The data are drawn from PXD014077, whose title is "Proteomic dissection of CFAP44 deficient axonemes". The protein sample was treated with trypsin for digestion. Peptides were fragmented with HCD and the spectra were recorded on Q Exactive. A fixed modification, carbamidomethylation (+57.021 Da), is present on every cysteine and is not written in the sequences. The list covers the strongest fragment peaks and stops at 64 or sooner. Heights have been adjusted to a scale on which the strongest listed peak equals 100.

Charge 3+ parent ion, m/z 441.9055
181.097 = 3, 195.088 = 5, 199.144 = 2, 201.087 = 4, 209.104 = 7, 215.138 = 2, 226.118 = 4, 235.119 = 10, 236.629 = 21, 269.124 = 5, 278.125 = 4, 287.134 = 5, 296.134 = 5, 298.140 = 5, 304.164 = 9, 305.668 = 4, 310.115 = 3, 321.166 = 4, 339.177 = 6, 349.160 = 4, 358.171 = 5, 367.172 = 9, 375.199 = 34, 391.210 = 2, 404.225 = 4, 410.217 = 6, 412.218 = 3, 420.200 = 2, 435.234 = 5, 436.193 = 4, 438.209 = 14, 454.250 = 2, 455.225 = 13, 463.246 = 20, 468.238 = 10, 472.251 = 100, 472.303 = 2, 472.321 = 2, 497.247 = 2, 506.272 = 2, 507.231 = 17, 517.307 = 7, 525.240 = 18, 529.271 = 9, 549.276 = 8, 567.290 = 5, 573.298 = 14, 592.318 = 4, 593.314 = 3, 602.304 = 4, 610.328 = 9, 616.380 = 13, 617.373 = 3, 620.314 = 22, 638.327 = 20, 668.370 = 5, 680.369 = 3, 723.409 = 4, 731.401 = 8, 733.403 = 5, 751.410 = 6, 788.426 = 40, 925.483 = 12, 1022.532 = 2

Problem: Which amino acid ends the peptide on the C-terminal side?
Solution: Arginine (R)

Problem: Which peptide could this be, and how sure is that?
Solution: AGTHASLLTPAER
Confidence in the match: high

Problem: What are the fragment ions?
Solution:
201.087	internal AE
209.104	internal HA
215.138	internal LT
236.629	y4 2+
278.125	internal GTH-H2O
287.134	y2-NH3
296.134	internal GTH
298.140	internal PAE
304.164	y2
339.177	a4
349.160	b4-H2O
358.171	y3-NH3
367.172	b4
375.199	y3
410.217	a5
420.200	b5-H2O
438.209	b5
455.225	y4-NH3
472.251	y4
497.247	a6
507.231	b6-H2O
525.240	b6
573.298	y5
610.328	a7
620.314	b7-H2O
638.327	b7
668.370	y6-H2O
723.409	a8
733.403	b8-H2O
751.410	b8

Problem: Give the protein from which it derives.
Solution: Rib72 protein-like protein (LMXM_36_6380, E9AU74), residues 227 to 239.

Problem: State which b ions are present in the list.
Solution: b4, b5, b6, b7 and b8.

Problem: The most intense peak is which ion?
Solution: m/z 472.251 is assigned as y4, that is, the last 4 residues (PAER), charge 1+.